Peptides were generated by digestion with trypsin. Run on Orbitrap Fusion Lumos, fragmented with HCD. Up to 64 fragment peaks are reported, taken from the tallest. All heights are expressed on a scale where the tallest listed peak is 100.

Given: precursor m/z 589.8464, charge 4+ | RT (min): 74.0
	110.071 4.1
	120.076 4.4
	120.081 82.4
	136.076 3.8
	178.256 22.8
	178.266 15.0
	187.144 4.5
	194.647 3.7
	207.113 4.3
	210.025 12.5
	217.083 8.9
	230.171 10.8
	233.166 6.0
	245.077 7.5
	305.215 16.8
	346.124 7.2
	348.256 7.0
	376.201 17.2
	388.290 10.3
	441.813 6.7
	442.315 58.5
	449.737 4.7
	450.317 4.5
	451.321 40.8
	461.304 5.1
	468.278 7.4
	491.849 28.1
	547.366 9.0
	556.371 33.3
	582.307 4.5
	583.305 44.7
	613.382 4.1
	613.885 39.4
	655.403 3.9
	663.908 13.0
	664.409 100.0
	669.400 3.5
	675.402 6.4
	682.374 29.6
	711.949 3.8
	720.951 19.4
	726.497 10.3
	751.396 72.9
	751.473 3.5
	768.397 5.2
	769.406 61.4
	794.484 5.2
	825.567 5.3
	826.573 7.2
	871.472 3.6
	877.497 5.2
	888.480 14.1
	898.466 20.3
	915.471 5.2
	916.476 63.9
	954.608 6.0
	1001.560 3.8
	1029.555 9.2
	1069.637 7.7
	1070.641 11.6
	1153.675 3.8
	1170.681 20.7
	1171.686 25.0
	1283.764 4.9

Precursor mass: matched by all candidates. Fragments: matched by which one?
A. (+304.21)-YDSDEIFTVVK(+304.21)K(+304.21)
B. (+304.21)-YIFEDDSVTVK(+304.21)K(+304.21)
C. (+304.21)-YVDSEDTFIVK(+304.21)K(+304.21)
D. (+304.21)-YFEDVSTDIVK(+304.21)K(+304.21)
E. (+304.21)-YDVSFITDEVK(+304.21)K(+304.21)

E: (+304.21)-YDVSFITDEVK(+304.21)K(+304.21). b and y ion matches: 5 for A, 4 for B, 7 for C, 4 for D and 14 for E.

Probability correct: 0.99
Assigned peaks:
mz,ion
120.081,immonium F
136.076,immonium Y
217.083,internal-TD
245.077,internal-DE
305.215,whole tag
346.124,internal-TDE
442.315,y2(2+)
451.321,y1
468.278,b1
491.849,y3(2+)
547.366,y4-H2O(2+)
556.371,y4(2+)
583.305,b2
613.885,y5(2+)
655.403,y6-H2O(2+)
664.409,y6(2+)
682.374,b3
711.949,y7-H2O(2+)
720.951,y7(2+)
751.396,b4-H2O
769.406,b4
794.484,y8(2+)
888.480,a5
898.466,b5-H2O
916.476,b5
1001.560,a6
1029.555,b6